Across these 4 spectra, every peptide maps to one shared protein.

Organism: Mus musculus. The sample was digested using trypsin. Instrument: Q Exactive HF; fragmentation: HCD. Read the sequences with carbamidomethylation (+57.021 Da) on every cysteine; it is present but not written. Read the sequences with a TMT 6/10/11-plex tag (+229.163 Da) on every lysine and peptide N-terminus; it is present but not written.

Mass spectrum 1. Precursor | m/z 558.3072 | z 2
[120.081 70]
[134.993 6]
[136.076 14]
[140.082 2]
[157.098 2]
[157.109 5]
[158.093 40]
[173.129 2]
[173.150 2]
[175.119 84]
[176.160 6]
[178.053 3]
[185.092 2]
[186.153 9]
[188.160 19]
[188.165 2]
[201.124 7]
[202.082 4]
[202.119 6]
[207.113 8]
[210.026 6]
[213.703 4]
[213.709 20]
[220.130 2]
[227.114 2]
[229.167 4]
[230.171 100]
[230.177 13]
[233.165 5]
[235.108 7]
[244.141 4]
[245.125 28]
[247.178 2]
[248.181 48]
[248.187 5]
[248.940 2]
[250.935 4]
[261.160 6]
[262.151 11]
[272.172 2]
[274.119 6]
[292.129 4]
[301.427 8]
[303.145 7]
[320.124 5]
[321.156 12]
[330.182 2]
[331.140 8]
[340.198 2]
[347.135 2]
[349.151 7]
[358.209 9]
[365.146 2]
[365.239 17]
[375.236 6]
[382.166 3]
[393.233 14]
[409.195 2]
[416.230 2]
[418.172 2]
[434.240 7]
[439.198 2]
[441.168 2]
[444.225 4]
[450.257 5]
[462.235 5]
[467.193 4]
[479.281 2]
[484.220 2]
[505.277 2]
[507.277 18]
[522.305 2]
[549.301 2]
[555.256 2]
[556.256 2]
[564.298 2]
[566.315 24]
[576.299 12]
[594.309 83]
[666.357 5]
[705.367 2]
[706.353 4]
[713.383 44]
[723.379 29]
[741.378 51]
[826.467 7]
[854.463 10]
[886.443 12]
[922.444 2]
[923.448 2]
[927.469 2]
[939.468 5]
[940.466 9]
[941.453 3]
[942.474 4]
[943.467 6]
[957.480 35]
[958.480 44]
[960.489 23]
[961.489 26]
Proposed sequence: YGGSFLSR
Certainty: confident
Assignments:
y1	175.119
y2	262.151
y3	375.236
y4	522.305
y6	666.357
y7	723.379
b1	393.233
b2	450.257
b3	507.277
b4	594.309
b5	741.378
b6	854.463
y1-H2O	157.109
y1-NH3	158.093
y2-H2O	244.141
y2-NH3	245.125
y3-NH3	358.209
y4-NH3	505.277
y7-H2O	705.367
y7-NH3	706.353
b4-H2O	576.299
a1	365.239
a3	479.281
a4	566.315
a5	713.383
a6	826.467
prec-H2O 2+	549.301
internal LS-CO	173.129
internal LS	201.124
internal GGS	202.082
internal SF-CO	207.113
internal FL-CO	233.165
internal SF	235.108
internal FL	261.160
internal GSF-H2O	274.119
internal GSF	292.129
internal GGSF	349.151
imm(F)	120.081
imm(Y)	136.076
intact tag	230.171

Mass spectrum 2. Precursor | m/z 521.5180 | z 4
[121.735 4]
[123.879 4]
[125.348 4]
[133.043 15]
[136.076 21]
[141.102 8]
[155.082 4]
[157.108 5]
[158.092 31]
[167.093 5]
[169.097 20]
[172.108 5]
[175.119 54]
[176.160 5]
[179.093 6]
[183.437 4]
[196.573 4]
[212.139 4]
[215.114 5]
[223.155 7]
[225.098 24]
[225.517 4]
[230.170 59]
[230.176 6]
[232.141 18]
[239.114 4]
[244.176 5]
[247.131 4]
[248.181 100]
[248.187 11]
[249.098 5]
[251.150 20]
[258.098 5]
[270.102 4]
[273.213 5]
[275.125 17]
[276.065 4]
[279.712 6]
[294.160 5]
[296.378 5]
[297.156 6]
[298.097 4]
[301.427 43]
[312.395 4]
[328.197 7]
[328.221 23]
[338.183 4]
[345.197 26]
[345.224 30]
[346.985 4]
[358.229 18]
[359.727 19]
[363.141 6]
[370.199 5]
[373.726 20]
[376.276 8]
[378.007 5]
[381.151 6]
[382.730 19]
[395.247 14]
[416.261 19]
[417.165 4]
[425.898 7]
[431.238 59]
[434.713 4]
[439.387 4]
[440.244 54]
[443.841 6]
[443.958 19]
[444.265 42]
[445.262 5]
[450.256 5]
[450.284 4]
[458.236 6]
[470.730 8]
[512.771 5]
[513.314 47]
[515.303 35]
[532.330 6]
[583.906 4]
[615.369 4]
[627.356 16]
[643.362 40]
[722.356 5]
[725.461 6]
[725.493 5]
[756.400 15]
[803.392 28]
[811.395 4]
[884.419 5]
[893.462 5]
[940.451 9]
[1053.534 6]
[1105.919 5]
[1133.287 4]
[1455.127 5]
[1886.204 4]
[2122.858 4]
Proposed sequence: DVAQCHLHHENPALGR
Certainty: confident
Assignments:
y1	175.119
y2	232.141
y3	345.224
y4	416.261
y5	513.314
y6	627.356
y7	756.400
y8	893.462
b1	345.197
b2	444.265
b3	515.303
b4	643.362
b5	803.392
b6	940.451
b6 2+	470.730
b7	1053.534
y1-H2O	157.108
y1-NH3	158.092
y2-NH3	215.114
y3-NH3	328.197
y14-H2O 2+	811.395
a4	615.369
internal HEN-H2O	363.141
internal HEN	381.151
imm(C(cam))	133.043
intact tag	230.170

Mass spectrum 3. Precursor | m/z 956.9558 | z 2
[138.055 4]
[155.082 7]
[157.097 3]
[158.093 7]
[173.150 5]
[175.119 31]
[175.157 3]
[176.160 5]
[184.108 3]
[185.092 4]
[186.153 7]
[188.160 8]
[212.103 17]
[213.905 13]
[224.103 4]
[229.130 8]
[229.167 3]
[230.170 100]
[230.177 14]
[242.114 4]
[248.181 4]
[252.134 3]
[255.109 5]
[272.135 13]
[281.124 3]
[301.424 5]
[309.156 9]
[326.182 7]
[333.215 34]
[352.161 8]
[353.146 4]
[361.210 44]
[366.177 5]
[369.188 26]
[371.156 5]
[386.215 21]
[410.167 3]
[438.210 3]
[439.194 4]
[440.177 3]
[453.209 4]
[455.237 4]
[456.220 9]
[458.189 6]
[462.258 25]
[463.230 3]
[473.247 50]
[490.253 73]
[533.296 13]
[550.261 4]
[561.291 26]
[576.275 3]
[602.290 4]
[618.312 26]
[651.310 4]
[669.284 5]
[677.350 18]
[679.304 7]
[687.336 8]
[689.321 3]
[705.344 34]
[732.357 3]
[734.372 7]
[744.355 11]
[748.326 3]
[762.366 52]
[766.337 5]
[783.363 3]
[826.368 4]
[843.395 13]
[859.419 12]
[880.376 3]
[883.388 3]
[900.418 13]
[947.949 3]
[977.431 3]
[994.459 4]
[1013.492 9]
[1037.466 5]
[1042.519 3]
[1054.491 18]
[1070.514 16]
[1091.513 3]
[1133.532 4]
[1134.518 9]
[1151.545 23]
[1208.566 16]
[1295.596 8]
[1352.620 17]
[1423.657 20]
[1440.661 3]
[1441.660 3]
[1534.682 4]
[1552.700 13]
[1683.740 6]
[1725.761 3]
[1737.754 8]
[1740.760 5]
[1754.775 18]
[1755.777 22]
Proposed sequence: MEAGSGPPGGPGSESPNR
Certainty: confident
Assignments:
y1	175.119
y3	386.215
y4	473.247
y5	602.290
y6	689.321
y8	843.395
y9	900.418
y11	1054.491
y12	1151.545
y12 2+	576.275
y13	1208.566
y14	1295.596
y15	1352.620
y16	1423.657
y17	1552.700
b1	361.210
b2	490.253
b3	561.291
b4	618.312
b5	705.344
b6	762.366
b7	859.419
b9	1013.492
b10	1070.514
b14	1440.661
y1-NH3	158.093
y2-NH3	272.135
y3-NH3	369.188
y4-H2O	455.237
y4-NH3	456.220
y8-NH3	826.368
y9-NH3	883.388
y11-NH3	1037.466
y12-H2O	1133.532
y12-NH3	1134.518
y17-H2O	1534.682
b5-H2O	687.336
b6-H2O	744.355
a1	333.215
a2	462.258
a3	533.296
a5	677.350
a6	734.372
a10	1042.519
prec-H2O 2+	947.949
internal GP	155.082
internal SP-CO	157.097
internal PN-CO	184.108
internal SP	185.092
internal PN	212.103
internal SGP-H2O	224.103
internal SGP	242.114
internal GPP	252.134
internal GPPG	309.156
internal PGGPG	366.177
internal PGSE	371.156
internal PGGPGS	453.209
internal PGSES	458.189
internal PPGGPG	463.230
intact tag	230.170
b14 isotope	1441.660

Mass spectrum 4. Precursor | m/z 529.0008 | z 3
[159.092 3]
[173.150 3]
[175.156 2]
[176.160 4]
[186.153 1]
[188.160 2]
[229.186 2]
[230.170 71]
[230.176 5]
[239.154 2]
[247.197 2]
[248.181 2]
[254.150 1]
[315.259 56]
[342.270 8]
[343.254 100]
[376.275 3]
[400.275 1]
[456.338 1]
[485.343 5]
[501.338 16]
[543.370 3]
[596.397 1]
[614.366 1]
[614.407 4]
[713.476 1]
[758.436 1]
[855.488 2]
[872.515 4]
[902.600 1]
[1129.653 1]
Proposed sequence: LLSAVPGGERK
Certainty: confident
Assignments:
y1	376.275
y6	872.515
y9	1129.653
b1	343.254
b2	456.338
b3	543.370
b4	614.407
b5	713.476
y5-NH3	758.436
y6-NH3	855.488
b4-H2O	596.397
a1	315.259
internal VPG	254.150
intact tag	230.170

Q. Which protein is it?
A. IQ motif and SEC7 domain-containing protein 2 (Iqsec2, Q5DU25).

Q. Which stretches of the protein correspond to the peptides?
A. MEAGSGPPGGPGSESPNR (1-18), DVAQCHLHHENPALGR (153-168), YGGSFLSR (331-338), LLSAVPGGERK (1036-1046).

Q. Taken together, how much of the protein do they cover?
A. Of the 1478 residues in the protein, the peptides cover 53, or 4%.